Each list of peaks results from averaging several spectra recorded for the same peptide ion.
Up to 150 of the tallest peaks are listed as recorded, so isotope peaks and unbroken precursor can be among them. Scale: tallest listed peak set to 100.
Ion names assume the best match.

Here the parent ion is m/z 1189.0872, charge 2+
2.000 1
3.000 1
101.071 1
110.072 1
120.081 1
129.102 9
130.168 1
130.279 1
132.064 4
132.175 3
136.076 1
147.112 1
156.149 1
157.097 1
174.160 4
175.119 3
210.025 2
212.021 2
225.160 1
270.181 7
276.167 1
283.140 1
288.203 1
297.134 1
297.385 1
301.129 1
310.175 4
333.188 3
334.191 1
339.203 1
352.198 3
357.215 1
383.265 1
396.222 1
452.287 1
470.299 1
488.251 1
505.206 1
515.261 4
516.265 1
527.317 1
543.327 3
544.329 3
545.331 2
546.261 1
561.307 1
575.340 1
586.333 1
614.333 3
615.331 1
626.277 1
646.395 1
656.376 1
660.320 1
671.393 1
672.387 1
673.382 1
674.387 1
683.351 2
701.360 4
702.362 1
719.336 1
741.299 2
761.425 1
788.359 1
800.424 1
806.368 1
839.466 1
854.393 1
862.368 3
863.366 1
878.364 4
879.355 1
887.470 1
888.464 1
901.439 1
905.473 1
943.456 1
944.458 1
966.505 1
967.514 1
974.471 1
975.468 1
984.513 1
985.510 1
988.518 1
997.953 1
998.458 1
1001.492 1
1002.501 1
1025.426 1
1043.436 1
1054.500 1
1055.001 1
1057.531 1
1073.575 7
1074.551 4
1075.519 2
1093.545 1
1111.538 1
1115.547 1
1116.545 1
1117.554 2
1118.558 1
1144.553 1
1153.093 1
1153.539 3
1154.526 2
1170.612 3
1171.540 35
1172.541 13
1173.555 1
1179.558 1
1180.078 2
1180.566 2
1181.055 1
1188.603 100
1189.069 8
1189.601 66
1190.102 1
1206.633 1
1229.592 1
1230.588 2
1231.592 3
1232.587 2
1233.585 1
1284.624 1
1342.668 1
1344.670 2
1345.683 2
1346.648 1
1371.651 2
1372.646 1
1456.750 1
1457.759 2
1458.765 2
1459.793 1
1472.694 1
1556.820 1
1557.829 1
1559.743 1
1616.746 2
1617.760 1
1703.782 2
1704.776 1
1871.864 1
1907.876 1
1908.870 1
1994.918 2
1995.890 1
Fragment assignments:
  147.112 y_1+
  310.175 y_2+
  626.277 y_5+
  741.299 y_6+
  878.364 y_7+
  1171.540 y_10+
  1284.624 y_11+
  1371.651 y_12+
  1472.694 y_13+
  1559.743 y_14+
  1616.746 y_15+
  1703.782 y_16+
  1907.876 y_18+
  1994.918 y_19+
  997.953 y_19++
  1054.500 y_20++
  157.097 b_2+
  270.181 b_3+
  383.265 b_4+
  470.299 b_5+
  527.317 b_6+
  674.387 b_7+
  761.425 b_8+
  905.473 b_10+
  1093.545 b_12+
  1206.633 b_13+
  1153.539 y_10-H2O+
  452.287 b_5-H2O+
  656.376 b_7-H2O+
  800.424 b_9-H2O+
  887.470 b_10-H2O+
  988.518 b_11-H2O+
  129.102 a_2+
  646.395 a_7+
  1180.078 precursor-H2O++
  1180.566 precursor-NH3++
  1189.069 precursor++
  334.191 int PVH
  546.261 int PPVHD
  110.072 immonium H
  120.081 immonium F
  136.076 immonium Y
  879.355 y_7+ isotope
  998.458 y_19++ isotope
  1055.001 y_20++ isotope
  1154.526 y_10-H2O+ isotope
  1172.541 y_10+ isotope
  1173.555 y_10+ 2nd isotope
  1181.055 precursor-NH3++ isotope
  1372.646 y_12+ isotope
  1617.760 y_15+ isotope
  1704.776 y_16+ isotope
  1908.870 y_18+ isotope
  1995.890 y_19+ isotope
Proposed peptide: GVILSGFSGSTSIPPVHDNSDYK, probability 99%
PTMs: none
Molecular formula: C105H161N27O36
Protein: Trimethylamine-N-oxide reductase 1 (torA, P33225)
Organism: Escherichia coli
Order not fixed by the main ion series: G1-V2, P14-V16, N19-D21

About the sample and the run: Organism of origin: Escherichia coli. The method of fragmentation was HCD.